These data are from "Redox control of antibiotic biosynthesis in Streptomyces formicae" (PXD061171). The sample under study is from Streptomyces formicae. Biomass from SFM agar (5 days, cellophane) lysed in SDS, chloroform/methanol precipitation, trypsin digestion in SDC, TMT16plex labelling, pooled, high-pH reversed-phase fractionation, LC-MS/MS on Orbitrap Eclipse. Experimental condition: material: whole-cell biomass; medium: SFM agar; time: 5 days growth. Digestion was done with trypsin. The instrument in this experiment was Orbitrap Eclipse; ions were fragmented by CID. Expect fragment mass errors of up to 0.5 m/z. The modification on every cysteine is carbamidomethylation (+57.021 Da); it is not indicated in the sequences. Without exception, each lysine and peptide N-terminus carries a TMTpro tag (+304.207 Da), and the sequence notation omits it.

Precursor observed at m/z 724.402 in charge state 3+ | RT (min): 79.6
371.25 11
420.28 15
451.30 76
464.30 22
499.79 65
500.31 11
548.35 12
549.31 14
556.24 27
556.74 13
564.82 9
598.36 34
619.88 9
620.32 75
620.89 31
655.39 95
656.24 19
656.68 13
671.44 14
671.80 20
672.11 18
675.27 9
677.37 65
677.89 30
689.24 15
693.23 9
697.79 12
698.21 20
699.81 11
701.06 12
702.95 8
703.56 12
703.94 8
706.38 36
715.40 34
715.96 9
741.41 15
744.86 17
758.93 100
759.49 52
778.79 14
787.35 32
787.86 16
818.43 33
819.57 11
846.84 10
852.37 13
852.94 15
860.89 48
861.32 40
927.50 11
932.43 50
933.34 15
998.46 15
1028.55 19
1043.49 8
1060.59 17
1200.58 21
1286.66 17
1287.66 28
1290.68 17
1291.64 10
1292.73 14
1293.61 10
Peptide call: EHAVWALQNYGFK
Confidence: 0.99
Formula: C90[13C]14H153N21[15N]4O25
Monoisotopic mass: 2170.1821 Da
Share of listed intensity explained: 55%
Bond coverage: 9 of 12
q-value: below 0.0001
Species: Streptomyces formicae
Observed mass: 2170.184 Da
Annotation:
b4^2	371.25
y1	451.30
b5^2	464.30
b6^2	499.79
b7^2	556.24
y2	598.36
b8^2	620.32
y3	655.39
y3 iso1	656.24
b9^2	677.37
y9^2	715.96
b4	741.41
b10^2	758.93
b11^2	787.35
y4	818.43
y4 iso1	819.57
b12^2	860.89
b5	927.50
y5	932.43
y5 iso1	933.34
b6	998.46
y6-NH3	1043.49
y6	1060.59